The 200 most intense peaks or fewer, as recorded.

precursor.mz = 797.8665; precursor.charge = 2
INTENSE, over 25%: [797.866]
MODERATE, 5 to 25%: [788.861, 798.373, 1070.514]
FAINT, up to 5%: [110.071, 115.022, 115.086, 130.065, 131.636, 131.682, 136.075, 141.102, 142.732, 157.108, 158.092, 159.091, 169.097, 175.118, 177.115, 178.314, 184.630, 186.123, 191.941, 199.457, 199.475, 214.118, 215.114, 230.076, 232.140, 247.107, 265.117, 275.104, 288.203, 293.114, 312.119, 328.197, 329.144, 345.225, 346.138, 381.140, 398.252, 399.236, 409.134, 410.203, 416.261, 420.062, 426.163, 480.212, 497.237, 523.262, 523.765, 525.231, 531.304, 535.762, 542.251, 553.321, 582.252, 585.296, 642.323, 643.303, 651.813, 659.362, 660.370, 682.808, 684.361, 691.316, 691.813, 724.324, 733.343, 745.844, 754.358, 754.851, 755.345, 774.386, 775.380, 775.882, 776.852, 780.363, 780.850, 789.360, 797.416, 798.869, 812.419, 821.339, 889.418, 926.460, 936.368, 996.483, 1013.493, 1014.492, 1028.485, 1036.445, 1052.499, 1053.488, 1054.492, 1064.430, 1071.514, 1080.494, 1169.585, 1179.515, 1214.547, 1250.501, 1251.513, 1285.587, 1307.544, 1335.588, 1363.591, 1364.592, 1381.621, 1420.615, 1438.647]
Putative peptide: EYAGERDDGAWIGR [0.99]
Chemical formula: C68H99N21O24 | Error: +0.8 ppm | Bonds covered: 10 of 13 | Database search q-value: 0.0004 | Order not fixed by the main ion series: A3-E5, G9-A10
What each peak is:
ion	m/z
imm Y	136.075
y1-H2O	157.108
y1-NH3	158.092
imm W	159.091
y1	175.118
y2-NH3	215.114
y2	232.140
a2	265.117
b2-H2O	275.104
b2	293.114
y3-NH3	328.197
y3	345.225
b3-H2O	346.138
y9++	523.262
y9++ iso1	523.765
y4	531.304
y12-NH3++	643.303
y12++	651.813
y6	659.362
y6 iso1	660.370
y13++	733.343
y7	774.386
precursor-H2O++	788.861
precursor-H2O++ iso1	789.360
precursor++	797.866
precursor++ iso1	798.373
precursor++ iso2	798.869
b7	821.339
y8	889.418
b8	936.368
y9-NH3	1028.485
b10	1064.430
y11-NH3	1214.547
b11	1250.501
b11 iso1	1251.513
y12-NH3	1285.587
a12	1335.588
b12	1363.591
b12 iso1	1364.592
b13	1420.615

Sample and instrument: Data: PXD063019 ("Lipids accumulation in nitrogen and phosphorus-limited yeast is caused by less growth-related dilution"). Species in the dataset: Yarrowia lipolytica and Rhodotorula toruloides. Conditions of this sample: strain: IFO0880; material: cells; method: label-free data-dependent acquisition, Orbitrap Fusion Lumos. Digestion enzyme: trypsin. For these spectra the fragmentation method was HCD.